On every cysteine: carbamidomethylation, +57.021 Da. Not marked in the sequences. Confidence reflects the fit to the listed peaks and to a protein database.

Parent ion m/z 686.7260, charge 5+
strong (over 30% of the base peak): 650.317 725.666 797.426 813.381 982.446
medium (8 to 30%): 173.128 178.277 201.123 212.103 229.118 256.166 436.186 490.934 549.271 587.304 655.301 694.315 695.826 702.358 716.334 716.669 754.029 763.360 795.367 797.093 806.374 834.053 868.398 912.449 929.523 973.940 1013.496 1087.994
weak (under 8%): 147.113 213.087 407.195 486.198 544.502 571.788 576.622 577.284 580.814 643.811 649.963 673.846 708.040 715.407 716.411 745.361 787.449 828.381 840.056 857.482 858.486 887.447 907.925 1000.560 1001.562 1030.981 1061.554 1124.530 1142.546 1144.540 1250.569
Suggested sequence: VEAFEHRMYSHPLHNDPNLETVYTLCEK
Assignment confidence: high
Chemical formula: C151H225N41O47S2 | Backbone bonds with an ion: 14 of 27 | From protein: Exosome RNA helicase MTR4 (MTREX, P42285) | Protein positions: 797-824 | Neutral mass: 3428.594 Da
Fragment ions: 813.381 is y6, 725.666 is b18(3+), 650.317 is y5, 982.446 is b16(2+), 1013.496 is y8, 549.271 is y4, 1087.994 is b18(2+), 436.186 is y3, 655.301 is b16(3+), 201.123 is a2, 806.374 is b20(3+), 912.449 is y7, 763.360 is b19(3+), 229.118 is b2, 795.367 is y6-H2O, 973.940 is b16-NH3(2+), 212.103 is internal PN, 694.315 is b11(2+), 1142.546 is y9, 840.056 is b21(3+), 407.195 is y6(2+), 1144.540 is b19(2+), 907.925 is y15-H2O(2+), 1030.981 is b17(2+), 1124.530 is y9-H2O, 213.087 is internal DP, 147.113 is y1, 1250.569 is b10

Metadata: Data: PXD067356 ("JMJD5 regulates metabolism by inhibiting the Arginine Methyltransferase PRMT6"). The study's record names Homo sapiens and Mus musculus. The proteins had been digested by trypsin. Setup: Orbitrap Fusion Lumos, HCD.